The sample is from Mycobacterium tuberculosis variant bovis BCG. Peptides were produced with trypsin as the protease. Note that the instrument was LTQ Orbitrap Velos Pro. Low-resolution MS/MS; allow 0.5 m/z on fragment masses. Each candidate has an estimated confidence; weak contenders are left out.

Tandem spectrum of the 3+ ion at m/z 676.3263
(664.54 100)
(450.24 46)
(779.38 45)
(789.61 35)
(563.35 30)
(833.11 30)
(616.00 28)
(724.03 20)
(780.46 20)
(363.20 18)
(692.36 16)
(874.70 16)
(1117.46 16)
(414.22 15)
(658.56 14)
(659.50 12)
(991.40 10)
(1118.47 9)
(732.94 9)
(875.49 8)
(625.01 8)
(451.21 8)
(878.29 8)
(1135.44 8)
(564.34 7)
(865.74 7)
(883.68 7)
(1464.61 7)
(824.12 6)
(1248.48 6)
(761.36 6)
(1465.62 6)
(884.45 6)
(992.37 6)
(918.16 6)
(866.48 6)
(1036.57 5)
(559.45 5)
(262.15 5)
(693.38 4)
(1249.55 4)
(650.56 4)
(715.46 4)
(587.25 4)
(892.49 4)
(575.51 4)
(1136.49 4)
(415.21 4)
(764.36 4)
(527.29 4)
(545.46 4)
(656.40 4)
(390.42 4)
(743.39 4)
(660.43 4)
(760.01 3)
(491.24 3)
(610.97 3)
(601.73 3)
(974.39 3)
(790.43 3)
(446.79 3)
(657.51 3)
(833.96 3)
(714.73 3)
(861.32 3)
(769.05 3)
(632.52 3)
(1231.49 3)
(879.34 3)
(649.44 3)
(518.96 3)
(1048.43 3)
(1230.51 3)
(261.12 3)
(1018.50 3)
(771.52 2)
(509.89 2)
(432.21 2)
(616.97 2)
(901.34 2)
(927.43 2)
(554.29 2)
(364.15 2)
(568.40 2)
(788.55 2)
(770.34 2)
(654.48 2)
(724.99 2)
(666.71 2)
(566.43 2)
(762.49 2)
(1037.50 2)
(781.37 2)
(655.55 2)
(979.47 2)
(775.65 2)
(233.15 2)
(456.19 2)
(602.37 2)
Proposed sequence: LFDDWSNLGSISELSTSR
Reliability: 99%
Calculated monoisotopic mass: 2025.9643 Da
Precursor mass error: -3.6 ppm
Intensity explained: 57%
Backbone bonds with an ion: 13 of 17
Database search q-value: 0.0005
Protein: Putative phthiocerol dimycocerosate transporter LppX (lppX, P9WK65)
Location: 122-139
Taxon: Mycobacterium tuberculosis
Measured neutral mass: 2025.957 Da
Residues the ladder does not order: L1-F2, W5-S6, S17-R18
Labelled peaks:
262.15  y2
363.20  y3
450.24  y4
563.35  y5
692.36  y6
779.38  y7
892.49  y8
979.47  y9
1036.57  y10
518.96  y10²⁺
632.52  y12²⁺
769.05  y14²⁺
261.12  b2
491.24  b4
764.36  b6
878.29  b7
991.40  b8
1048.43  b9
1135.44  b10
1464.61  b13
732.94  b13²⁺
789.61  b14²⁺
833.11  b15²⁺
432.21  y4-H2O
761.36  y7-H2O
861.32  b7-NH3
974.39  b8-NH3
1117.46  b10-H2O
616.00  b11-H2O²⁺
724.03  b13-H2O²⁺
233.15  a2
364.15  y3 13C
451.21  y4 13C
564.34  y5 13C
693.38  y6 13C
762.49  y7-H2O 13C
780.46  y7 13C
879.34  b7 13C
992.37  b8 13C
1037.50  y10 13C
1118.47  b10-H2O 13C
1136.49  b10 13C
1465.62  b13 13C